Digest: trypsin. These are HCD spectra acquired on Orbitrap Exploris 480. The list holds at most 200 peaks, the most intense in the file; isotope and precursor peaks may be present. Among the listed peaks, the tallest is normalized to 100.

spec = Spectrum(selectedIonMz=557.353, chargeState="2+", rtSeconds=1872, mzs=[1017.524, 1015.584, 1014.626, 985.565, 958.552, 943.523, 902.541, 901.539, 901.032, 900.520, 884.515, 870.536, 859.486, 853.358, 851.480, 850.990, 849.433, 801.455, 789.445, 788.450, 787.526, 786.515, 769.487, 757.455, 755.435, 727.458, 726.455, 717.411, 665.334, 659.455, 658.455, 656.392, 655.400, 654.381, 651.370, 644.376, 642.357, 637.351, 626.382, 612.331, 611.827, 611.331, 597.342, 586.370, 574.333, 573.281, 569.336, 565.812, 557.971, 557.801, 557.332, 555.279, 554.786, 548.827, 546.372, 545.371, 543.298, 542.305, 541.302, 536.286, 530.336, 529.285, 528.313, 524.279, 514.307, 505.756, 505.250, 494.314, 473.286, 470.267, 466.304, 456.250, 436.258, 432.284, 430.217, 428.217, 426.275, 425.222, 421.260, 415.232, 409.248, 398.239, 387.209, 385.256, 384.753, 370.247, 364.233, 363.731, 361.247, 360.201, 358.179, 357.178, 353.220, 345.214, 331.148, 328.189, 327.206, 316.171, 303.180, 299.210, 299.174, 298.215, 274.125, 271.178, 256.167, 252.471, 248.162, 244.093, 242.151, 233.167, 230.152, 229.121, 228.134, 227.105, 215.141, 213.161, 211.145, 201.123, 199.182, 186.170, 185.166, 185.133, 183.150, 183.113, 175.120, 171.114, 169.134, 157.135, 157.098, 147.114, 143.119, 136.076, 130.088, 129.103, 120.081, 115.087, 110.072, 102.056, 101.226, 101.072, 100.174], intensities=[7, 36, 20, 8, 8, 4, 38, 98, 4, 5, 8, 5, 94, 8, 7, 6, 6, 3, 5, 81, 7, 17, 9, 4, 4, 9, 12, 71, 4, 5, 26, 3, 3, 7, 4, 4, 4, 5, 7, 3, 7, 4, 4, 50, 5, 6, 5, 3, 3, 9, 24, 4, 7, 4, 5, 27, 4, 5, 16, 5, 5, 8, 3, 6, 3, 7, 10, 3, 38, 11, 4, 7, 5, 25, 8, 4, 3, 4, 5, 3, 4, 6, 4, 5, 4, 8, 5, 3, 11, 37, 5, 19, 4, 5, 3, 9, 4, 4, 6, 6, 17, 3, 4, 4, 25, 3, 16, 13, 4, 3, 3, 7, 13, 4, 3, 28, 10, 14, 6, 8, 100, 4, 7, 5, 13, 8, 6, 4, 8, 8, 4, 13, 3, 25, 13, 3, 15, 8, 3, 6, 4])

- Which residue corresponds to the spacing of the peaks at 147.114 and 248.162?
  The residue matching the gap of 101.048 is threonine (T), residue mass 101.048.

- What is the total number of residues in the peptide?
  Its length is 10 residues.

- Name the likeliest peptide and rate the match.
  VLDQILALTK
Estimated probability: 99%
Next best: n/a

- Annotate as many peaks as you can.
  y1 147.114
y2 248.162
y3 361.247
y4 432.284
y5 545.371
y6 658.455
y7 786.515
y8 901.539
y9 1014.626
b2 213.161
b3 328.189
b4 456.250
b5 569.336
y1-H2O 129.103
y1-NH3 130.088
y2-H2O 230.152
y7-NH3 769.487
y7-H2O++ 384.753
y8-NH3 884.515
a2 185.166
internal ILA 298.215
internal LDQ 357.178
internal QILA 426.275
internal LDQI 470.267
Imm-Q 101.072
a2 isotope 186.170
internal LDQ isotope 358.179
y5 isotope 546.372
y6 isotope 659.455
y8 isotope 902.541
Probable co-eluting peptide: VGVAAMLLGAGR [z=2] - b2 157.098, y1 175.120, b3 256.167, y3 303.180, b4 327.206, y4 360.201, y5 473.286, b6 529.285, y6 586.370, y7 717.411, y8 788.450, y9 859.486, y10 958.552, y11 1015.584